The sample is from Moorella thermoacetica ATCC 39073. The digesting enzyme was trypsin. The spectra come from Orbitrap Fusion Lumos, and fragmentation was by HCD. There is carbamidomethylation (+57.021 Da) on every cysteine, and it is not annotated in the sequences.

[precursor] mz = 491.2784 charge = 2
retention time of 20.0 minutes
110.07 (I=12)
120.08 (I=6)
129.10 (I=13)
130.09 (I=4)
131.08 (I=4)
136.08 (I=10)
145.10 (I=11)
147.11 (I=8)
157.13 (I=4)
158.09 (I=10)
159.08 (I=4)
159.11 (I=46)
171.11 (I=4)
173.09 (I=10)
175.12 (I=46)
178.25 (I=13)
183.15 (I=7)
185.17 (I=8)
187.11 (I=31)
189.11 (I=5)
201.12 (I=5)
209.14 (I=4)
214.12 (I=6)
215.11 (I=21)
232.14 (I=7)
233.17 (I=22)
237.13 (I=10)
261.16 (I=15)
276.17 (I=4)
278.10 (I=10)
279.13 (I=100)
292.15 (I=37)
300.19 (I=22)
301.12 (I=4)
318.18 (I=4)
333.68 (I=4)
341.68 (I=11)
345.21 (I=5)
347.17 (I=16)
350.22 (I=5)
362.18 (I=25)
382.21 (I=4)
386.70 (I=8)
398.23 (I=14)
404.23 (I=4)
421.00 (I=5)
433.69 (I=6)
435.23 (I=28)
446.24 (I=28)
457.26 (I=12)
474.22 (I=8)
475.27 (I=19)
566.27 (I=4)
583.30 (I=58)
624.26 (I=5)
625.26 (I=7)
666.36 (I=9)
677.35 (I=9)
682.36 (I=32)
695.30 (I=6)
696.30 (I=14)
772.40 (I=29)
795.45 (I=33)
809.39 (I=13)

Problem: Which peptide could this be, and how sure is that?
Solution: SVLVHVGDR (0.99)

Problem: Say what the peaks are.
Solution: 175.12 = y1; 347.17 = y3; 446.24 = y4; 583.30 = y5; 292.15 = y5^2+; 682.36 = y6; 341.68 = y6^2+; 795.45 = y7; 398.23 = y7^2+; 187.11 = b2; 300.19 = b3; 404.23 = b8^2+; 158.09 = y1-NH3; 566.27 = y5-NH3; 159.11 = a2; 209.14 = VH-CO internal; 237.13 = VH internal; 350.22 = LVH internal; 110.07 = immonium H

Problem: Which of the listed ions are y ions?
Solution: y1, y3, y4, y5, y6 and y7.

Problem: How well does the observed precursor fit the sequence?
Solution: By calculation the m/z is 491.2774, which means an error of +2.0 ppm.

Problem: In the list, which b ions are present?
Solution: b2, b3 and b8.

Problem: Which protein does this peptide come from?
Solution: Secretion protein HlyD (Moth_2370, Q2RFY7), residues 77 to 85 (shared; other genes: 2).